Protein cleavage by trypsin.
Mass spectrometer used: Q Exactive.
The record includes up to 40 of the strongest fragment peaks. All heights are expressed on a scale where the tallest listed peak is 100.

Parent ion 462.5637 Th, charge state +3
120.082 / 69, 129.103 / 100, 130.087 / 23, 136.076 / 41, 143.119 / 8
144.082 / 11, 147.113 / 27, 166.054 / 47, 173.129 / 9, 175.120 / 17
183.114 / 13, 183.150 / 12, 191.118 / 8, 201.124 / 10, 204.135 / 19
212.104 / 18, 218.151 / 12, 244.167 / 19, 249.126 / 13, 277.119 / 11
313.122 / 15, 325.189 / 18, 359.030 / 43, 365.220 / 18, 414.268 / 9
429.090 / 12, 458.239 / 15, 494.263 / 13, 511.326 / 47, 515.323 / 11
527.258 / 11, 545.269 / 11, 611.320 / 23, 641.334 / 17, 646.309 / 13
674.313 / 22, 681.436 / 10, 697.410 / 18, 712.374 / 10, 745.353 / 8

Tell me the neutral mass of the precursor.
Take the m/z, subtract 1.00728, multiply what remains by 3, and you get 1384.669 Da.

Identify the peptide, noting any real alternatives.
1. TRAESEAFEFAK (0.99)

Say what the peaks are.
120.082: imm(F), 129.103: y1-18, 130.087: y1-17, 147.113: y1, 183.114: y3^2+, 201.124: y2-17, 218.151: y2, 365.220: y3, 458.239: b4, 494.263: y4, 527.258: b5-18, 545.269: b5, 641.334: y5, 674.313: b6, 712.374: y6, 745.353: b7

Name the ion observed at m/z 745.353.
m/z 745.353 is assigned as b7, that is, the first 7 residues (TRAESEA), charge 1+.

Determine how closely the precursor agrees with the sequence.
Calculation gives m/z 462.5614, hence an error of +5.0 ppm.

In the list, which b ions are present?
b4, b5, b6 and b7.